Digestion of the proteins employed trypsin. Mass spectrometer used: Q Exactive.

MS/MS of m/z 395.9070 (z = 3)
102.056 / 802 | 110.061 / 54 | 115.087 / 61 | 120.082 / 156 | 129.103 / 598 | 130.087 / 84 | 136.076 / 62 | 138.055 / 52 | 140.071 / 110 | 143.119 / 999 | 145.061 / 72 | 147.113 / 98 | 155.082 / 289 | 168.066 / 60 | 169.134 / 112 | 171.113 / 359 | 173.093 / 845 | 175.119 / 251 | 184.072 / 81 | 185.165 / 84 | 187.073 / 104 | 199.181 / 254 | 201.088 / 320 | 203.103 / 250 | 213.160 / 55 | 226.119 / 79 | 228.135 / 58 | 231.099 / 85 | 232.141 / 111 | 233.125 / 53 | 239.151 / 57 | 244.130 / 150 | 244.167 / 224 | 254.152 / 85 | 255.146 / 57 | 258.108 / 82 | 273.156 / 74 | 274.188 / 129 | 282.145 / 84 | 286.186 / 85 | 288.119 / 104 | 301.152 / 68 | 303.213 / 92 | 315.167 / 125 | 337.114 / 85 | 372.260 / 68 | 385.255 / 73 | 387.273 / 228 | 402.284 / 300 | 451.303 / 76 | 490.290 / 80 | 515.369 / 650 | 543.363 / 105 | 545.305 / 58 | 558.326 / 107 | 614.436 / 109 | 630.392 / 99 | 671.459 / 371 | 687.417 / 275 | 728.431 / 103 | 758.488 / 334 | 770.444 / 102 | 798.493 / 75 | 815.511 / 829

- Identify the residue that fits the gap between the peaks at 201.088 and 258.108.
  A gap of 57.020 fits glycine (G), residue mass 57.021.

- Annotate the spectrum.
  y1 +K	147.113
y2 +R	303.213
y3 +V	402.284
y4 +I	515.369
y5 +V	614.436
y6 +G	671.459
y7 +S	758.488
y8 +G	815.511
b2 +AE	201.088
b3 +G	258.108
y1-H2O	129.103
y1-NH3	130.087
y2-NH3	286.186
y3-NH3	385.255
y8-NH3	798.493
a2	173.093
int. SGV-H2O	226.119
int. GLG	228.135
int. SGV	244.130
int. GSGV	301.152
int. GLGS	315.167
imm(E)	102.056

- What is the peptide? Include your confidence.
    AEGLGSGVIVRK - highly likely, 90%

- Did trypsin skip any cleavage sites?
  missed=1; after R11.